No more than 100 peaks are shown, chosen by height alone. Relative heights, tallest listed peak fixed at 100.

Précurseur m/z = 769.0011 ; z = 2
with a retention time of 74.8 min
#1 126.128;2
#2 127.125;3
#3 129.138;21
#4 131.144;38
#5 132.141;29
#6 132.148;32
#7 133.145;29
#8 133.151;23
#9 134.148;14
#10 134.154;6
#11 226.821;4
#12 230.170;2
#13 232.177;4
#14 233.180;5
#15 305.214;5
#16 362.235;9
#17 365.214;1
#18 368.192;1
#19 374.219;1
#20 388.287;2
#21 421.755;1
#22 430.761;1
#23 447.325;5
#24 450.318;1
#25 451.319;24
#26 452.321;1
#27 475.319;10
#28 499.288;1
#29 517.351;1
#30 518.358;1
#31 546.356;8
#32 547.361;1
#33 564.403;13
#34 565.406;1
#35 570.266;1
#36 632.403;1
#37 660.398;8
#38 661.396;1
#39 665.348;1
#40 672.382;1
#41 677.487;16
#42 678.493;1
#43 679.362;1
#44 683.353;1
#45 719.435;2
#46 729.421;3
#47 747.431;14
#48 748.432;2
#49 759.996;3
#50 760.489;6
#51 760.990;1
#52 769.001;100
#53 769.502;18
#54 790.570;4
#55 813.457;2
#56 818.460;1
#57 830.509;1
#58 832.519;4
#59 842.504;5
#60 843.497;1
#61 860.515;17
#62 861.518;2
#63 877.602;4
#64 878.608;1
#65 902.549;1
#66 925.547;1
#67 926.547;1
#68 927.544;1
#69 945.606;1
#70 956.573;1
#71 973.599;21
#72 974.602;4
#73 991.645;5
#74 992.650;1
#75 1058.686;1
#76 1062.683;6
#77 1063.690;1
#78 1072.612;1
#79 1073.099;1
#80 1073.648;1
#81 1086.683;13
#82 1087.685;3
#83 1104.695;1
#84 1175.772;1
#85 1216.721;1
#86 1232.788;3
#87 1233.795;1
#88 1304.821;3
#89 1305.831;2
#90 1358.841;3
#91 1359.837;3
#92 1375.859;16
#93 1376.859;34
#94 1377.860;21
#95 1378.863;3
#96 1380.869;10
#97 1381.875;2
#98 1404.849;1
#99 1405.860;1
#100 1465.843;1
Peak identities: 451.32 (y1 +K[TMTpro]) | 564.40 (y2 +I) | 677.49 (y3 +L) | 790.57 (y4 +I) | 877.60 (y5 +S) | 991.65 (y6 +N) | 1062.68 (y7 +A) | 1175.77 (y8 +I) | 362.24 (b1 +[TMTpro]-G) | 475.32 (b2 +I) | 546.36 (b3 +A) | 660.40 (b4 +N) | 747.43 (b5 +S) | 860.52 (b6 +I) | 973.60 (b7 +L) | 1086.68 (b8 +I) | 729.42 (b5-H2O) | 842.50 (b6-H2O) | 956.57 (b7-NH3) | 447.33 (a2) | 518.36 (a3) | 632.40 (a4) | 719.44 (a5) | 832.52 (a6) | 945.61 (a7) | 1058.69 (a8) | 760.00 (parent-H2O++) | 760.49 (parent-NH3++) | 769.00 (parent++) | 305.21 (tag ion) | 126.13 (tag reporter) | 127.13 (tag reporter) | 129.14 (tag reporter) | 131.14 (tag reporter) | 132.14 (tag reporter) | 132.15 (tag reporter) | 133.15 (tag reporter) | 133.15 (tag reporter) | 134.15 (tag reporter) | 134.15 (tag reporter) | 452.32 (y1 isotope) | 547.36 (b3 isotope) | 565.41 (y2 isotope) | 661.40 (b4 isotope) | 678.49 (y3 isotope) | 748.43 (b5 isotope) | 760.99 (parent-NH3++ isotope) | 769.50 (parent++ isotope) | 861.52 (b6 isotope) | 878.61 (y5 isotope) | 974.60 (b7 isotope) | 992.65 (y6 isotope) | 1063.69 (y7 isotope) | 1087.69 (b8 isotope)
Proposed peptides: {"[TMTpro]-GIANSILIK[TMTpro]": 0.99}
Mods: a TMTpro tag on the N-terminus and a TMTpro tag on K9
Elemental formula: C58[13C]14H127N13[15N]4O18
Mass error: -1.3 ppm
Explained intensity: 80%
Order not shown by the fragments: none

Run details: Digestion was done with trypsin. Recorded on Orbitrap Fusion Lumos.